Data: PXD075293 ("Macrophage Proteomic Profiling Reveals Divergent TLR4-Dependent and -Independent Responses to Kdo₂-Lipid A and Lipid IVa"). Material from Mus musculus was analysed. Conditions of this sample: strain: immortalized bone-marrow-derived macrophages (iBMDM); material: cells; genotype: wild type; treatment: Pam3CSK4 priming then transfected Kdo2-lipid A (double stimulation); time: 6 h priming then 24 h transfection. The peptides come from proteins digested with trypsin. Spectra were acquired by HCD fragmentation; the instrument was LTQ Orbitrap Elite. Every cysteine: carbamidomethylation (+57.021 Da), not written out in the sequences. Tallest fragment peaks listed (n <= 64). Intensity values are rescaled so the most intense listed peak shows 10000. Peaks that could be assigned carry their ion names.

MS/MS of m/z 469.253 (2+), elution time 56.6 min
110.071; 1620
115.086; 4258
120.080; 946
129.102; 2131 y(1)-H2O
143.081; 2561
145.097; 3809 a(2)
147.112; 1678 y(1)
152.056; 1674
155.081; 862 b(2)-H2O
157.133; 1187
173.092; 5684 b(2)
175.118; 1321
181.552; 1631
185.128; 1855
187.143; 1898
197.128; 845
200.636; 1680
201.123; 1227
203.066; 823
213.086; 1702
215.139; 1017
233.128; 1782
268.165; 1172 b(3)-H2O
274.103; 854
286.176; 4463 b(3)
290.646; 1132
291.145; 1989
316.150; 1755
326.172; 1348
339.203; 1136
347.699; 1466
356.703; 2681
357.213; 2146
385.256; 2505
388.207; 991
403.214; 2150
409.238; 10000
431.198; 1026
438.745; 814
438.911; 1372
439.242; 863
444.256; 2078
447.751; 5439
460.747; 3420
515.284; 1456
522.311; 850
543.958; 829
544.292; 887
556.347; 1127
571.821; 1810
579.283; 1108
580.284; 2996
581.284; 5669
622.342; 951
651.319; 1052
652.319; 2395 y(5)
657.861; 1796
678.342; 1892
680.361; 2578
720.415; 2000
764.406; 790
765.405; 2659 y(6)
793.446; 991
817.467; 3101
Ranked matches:
- TALQVYDK - 0.70